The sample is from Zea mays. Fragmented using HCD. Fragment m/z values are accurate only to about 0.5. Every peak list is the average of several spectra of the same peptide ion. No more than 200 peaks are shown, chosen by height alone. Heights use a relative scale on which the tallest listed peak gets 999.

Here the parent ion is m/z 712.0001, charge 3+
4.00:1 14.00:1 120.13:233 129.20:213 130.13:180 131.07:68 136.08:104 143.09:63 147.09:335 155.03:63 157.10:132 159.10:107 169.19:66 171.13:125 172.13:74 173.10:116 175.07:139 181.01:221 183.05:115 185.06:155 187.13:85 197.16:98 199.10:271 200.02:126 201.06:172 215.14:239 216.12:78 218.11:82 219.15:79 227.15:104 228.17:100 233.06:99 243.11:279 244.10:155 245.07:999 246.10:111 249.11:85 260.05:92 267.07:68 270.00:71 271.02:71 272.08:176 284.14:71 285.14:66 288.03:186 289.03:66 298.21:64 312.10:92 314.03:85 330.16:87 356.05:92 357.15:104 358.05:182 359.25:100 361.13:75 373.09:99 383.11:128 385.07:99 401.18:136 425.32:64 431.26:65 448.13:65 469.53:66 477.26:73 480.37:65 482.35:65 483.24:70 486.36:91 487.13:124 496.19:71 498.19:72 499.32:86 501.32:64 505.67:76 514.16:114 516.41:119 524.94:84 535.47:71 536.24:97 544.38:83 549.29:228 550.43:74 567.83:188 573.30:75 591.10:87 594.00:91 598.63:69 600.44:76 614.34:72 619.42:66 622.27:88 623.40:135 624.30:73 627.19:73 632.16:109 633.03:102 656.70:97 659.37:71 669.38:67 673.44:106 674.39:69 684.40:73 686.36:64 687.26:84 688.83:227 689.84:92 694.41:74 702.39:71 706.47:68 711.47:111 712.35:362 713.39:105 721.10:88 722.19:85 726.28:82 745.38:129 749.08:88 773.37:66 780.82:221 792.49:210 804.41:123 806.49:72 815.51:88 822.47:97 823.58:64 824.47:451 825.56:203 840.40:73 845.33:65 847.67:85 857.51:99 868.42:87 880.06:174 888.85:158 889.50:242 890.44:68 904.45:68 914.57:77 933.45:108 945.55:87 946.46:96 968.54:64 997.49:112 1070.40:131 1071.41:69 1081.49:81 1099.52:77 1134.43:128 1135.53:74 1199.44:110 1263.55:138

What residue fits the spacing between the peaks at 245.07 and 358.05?
It works out to 112.98, which fits leucine or isoleucine (L/I) (residue mass 113.08).

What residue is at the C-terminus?
Lysine (K)

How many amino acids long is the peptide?
Length: 19 residues.

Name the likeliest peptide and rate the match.
DELESALIEHEM[+15.9949]GDTSTIK
Estimated confidence: confident, 99%

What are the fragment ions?
y1 (147.09) | y2-NH3 (243.11) | b2 (245.07) | y2 (260.05) | a3 (330.16) | b3 (358.05) | y4-NH3 (431.26) | y4 (448.13) | b4 (487.13) | y9²⁺ (499.32) | y5 (549.29) | y5 13C (550.43) | y10²⁺ (567.83) | b6-H2O (627.19) | y11²⁺ (632.16) | y12²⁺ (688.83) | y13²⁺ (745.38) | y14²⁺ (780.82) | y15²⁺ (824.47) | y8 (868.42) | y16²⁺ (888.85) | y17²⁺ (945.55) | y9 (997.49) | y10 (1134.43) | y10 13C (1135.53) | y11 (1263.55)

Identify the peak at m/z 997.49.
The annotation at m/z 997.49 is y9, which stands for the last 9 residues (EMGDTSTIK), charge 1+.

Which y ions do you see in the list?
y1, y2, y4, y5, y8, y9, y10, y11, y12, y13, y14, y15, y16 and y17.

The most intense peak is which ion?
Peak m/z 245.07 -> b2: the first 2 residues (DE), charge 1+.

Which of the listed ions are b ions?
b2, b3 and b4.